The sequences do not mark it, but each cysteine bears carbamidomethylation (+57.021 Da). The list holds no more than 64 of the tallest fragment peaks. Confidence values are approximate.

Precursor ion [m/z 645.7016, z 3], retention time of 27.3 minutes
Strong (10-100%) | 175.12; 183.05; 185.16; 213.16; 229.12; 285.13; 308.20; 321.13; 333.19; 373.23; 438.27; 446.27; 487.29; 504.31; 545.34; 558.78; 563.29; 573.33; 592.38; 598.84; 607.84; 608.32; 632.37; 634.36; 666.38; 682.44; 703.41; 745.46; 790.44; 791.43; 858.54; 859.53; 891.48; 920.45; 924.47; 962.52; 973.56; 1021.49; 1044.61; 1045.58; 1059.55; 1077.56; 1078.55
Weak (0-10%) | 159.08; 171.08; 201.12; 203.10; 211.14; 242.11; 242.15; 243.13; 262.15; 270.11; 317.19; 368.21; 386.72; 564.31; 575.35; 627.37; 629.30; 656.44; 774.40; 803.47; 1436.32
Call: PPIPVAK[Acetyl]IDATSASVLASR (98%)
Monoisotopic mass: 1934.0837 Da
Explained intensity: 63%
Bond coverage: 15 of 18
Precursor neutral mass: 1934.083 Da
Interpreted peaks: y8 at 790.44, y6 at 632.37, b7 at 745.46, y7 at 703.41, y4 at 446.27, y9 at 891.48, y1 at 175.12, b9 at 973.56, y3 at 333.19, b7^2+ at 373.23, int VL-CO at 185.16, int ID at 229.12, b11^2+ at 573.33, y5 at 545.34, int VL at 213.16, b8 at 858.54, b12-H2O^2+ at 607.84, int PVAK[Acetyl]ID at 666.38, b10 at 1044.61, b3 at 308.20, b5 at 504.31, b9^2+ at 487.29, y10 at 962.52, int PVAK[Acetyl] at 438.27, y11-H2O at 1059.55, int ID-CO at 201.12, y2 at 262.15, b6 at 575.35, y8-H2O^2+ at 386.72, int PI at 211.14, int SA at 159.08

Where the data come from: organism=Homo sapiens. Protein amino groups acetylated, ubiquitin removed by USP2 catalytic core, freed lysine amines chemically tagged; ubiquitinated peptides isolated by COFRADIC fractionation; LC-MS/MS on Q Exactive. Recorded for this sample: run type: fraction series; strain: Jurkat; material: cell lysate; extract: ubiquitinated peptides (COFRADIC enrichment); method: Q Exactive. Fragmentation was done with HCD.